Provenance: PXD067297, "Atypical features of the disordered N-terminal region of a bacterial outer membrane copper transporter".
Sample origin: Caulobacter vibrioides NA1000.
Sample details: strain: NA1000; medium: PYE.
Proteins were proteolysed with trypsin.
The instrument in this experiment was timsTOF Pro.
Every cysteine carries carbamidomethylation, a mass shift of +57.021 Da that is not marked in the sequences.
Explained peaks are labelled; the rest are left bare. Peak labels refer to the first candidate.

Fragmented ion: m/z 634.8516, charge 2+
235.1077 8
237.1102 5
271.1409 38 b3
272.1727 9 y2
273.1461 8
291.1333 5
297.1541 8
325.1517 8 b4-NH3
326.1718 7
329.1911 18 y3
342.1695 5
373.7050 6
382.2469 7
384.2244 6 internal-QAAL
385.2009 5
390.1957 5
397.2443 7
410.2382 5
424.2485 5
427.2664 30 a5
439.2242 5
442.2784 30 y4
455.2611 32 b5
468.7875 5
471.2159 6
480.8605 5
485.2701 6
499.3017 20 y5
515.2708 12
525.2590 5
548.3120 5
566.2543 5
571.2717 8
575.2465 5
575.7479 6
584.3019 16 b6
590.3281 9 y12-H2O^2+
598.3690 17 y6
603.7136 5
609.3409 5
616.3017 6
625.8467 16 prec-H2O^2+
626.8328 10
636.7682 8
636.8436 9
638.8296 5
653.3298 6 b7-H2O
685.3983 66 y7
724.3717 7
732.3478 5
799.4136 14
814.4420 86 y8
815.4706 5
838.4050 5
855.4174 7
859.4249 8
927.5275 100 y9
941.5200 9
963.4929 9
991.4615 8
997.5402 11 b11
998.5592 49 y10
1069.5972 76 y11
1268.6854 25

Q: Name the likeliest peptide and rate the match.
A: AQAALESVGLGPR
ID confidence: confident, 99%

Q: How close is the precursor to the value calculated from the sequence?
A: The calculated m/z is 634.8515, so the error is +0.2 ppm.

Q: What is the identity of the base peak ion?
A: You are looking at y9 at m/z 927.5275, which corresponds to the last 9 residues (LESVGLGPR), charge 1+.